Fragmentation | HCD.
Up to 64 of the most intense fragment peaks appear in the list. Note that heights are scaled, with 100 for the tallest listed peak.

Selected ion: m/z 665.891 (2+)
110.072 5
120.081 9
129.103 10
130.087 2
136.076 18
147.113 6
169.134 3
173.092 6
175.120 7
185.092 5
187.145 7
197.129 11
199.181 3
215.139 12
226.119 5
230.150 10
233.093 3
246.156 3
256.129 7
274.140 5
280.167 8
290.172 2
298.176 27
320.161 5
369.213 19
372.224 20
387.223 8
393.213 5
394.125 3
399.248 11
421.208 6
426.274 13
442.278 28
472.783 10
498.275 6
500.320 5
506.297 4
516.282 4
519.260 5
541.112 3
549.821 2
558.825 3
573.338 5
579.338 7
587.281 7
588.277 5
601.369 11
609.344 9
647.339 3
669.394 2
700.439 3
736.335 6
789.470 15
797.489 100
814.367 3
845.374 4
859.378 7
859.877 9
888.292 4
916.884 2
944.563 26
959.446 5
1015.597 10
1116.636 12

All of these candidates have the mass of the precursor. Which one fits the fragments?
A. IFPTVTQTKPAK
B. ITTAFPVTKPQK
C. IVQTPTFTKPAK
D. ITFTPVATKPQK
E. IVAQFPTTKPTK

Best fit: B
Matched ions (b and y): 3 for A, 15 for B, 2 for C, 8 for D and 2 for E.

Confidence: 99%
Annotation: [(120.08, "Imm-F"), (129.10, "y1-H2O"), (130.09, "y1-NH3"), (147.11, "y1"), (173.09, "TA internal"), (187.15, "a2"), (197.13, "b2-H2O"), (215.14, "b2"), (226.12, "PQ internal"), (230.15, "TK internal"), (256.13, "TTA-H2O internal"), (274.14, "TTA internal"), (298.18, "b3-H2O"), (320.16, "TAF internal"), (369.21, "b4-H2O"), (372.22, "y3"), (387.22, "b4"), (399.25, "y7²⁺"), (421.21, "TTAF internal"), (426.27, "PVTK internal"), (472.78, "y8²⁺"), (500.32, "y4"), (516.28, "b5-H2O"), (549.82, "y10-H2O²⁺"), (558.83, "y10²⁺"), (601.37, "y5"), (609.34, "y11²⁺"), (700.44, "y6"), (797.49, "y7"), (944.56, "y8"), (1015.60, "y9"), (1116.64, "y10")]